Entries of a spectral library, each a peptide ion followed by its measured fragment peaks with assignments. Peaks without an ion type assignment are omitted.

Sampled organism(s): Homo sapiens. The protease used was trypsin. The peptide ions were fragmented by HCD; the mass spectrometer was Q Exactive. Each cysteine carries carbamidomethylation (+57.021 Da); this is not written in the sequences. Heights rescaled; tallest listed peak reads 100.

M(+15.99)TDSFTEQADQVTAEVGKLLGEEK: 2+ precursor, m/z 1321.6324
249.090|19 <b2>
276.155|15 <y2>
451.149|15 <b4>
462.219|57 <y4>
575.302|37 <y5>
688.387|35 <y6>
810.294|13 <b7-H2O>
873.502|69 <y8>
956.364|13 <b8>
972.576|37 <y9>
1023.022|15 <y19++>
1101.612|34 <y10>
1140.072|28 <y21++>
1172.652|38 <y11>
1197.581|13 <y22++>
1273.697|87 <y12>
1289.629|100 <precursor-CH4SO++>
1312.621|25 <precursor-H2O++>
1372.769|31 <y13>
1483.802|15 <y14-NH3>
1500.826|33 <y14>
1615.852|38 <y15>
1686.890|45 <y16>
1797.928|14 <y17-NH3>
1814.949|24 <y17>
1944.002|16 <y18>
2045.038|17 <y19>
How sure: very high

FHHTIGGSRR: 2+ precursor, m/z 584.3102
110.071|33 <immonium H>
175.119|96 <y1>
239.114|12 <internal-HT>
257.139|22 <a2>
275.125|12 <internal-HH>
285.134|100 <b2>
404.185|16 <b3-H2O>
422.193|34 <b3>
433.241|24 <y8-H2O++>
433.734|20 <y8-NH3++>
442.246|91 <y8++>
510.775|33 <y9++>
532.294|21 <y5>
575.304|45 <precursor-H2O++>
575.798|45 <precursor-NH3++>
645.378|17 <y6>
729.399|25 <y7-NH3>
746.425|37 <y7>
865.473|11 <y8-H2O>
866.458|41 <y8-NH3>
883.484|41 <y8>
993.497|26 <b9>
How sure: very high

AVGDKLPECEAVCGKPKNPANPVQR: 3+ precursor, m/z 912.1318
143.118|9 <a2>
171.113|8 <b2>
175.119|4 <y1>
283.140|7 <internal-NPA>
301.151|5 <internal-GDK>
343.161|8 <b4>
346.154|6 <internal-CGK>
414.234|7 <internal-GDKL>
471.256|12 <b5>
499.298|7 <y4>
556.345|8 <a6>
560.814|5 <y10++>
566.329|14 <b6-H2O>
584.339|46 <b6>
587.212|4 <internal-PECEA>
686.280|5 <internal-PECEAV>
733.387|4 <y13++>
781.430|17 <y7>
818.440|4 <y15++>
855.427|6 <y23+++>
895.474|8 <y8>
906.458|6 <precursor-NH3+++>
962.976|5 <y17++>
1067.512|5 <y19-NH3++>
1076.022|100 <y19++>
1120.620|37 <y10>
1132.566|19 <y20++>
1269.613|4 <b12>
1282.638|5 <y23++>
1465.769|5 <y13>
How sure: very high

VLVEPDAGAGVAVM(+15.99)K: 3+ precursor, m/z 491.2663
102.055|43 <immonium E>
129.102|85 <y1-H2O>
147.113|26 <y1>
185.165|72 <a2>
213.160|64 <b2>
294.148|57 <y2>
393.216|36 <y3>
400.255|44 <y4-CH4SO>
412.185|27 <internal-PDAGA>
441.270|33 <b4>
464.253|100 <y4>
556.345|52 <y6-CH4SO>
563.322|24 <y5>
620.343|100 <y6>
653.350|32 <b6>
748.401|26 <y8>
781.409|35 <b8>
How sure: very high

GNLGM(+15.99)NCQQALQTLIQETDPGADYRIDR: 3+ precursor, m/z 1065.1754
172.072|18 <b2>
175.119|17 <y1>
325.151|6 <b4-NH3>
361.700|12 <y5++>
531.769|100 <y9++>
639.807|6 <y11++>
704.324|6 <y12++>
704.387|4 <y5-H2O>
704.829|7 <y12++ isotope>
722.393|10 <y5>
768.355|11 <y13++>
824.898|9 <y14++>
931.964|8 <y16++>
932.466|11 <y16++ isotope>
987.484|5 <y17-NH3++>
995.993|8 <y17++>
996.494|11 <y17++ isotope>
1044.520|13 <y9-H2O>
1052.536|10 <y18++>
1062.531|48 <y9>
1088.053|12 <y19++>
1088.555|22 <y19++ isotope>
1152.083|7 <y20++>
1152.585|15 <y20++ isotope>
1207.605|4 <y21-NH3++>
1208.102|8 <y21-NH3++ isotope>
1216.111|7 <y21++>
1216.614|15 <y21++ isotope>
1296.133|5 <y22++>
1353.151|6 <y23++>
How sure: very high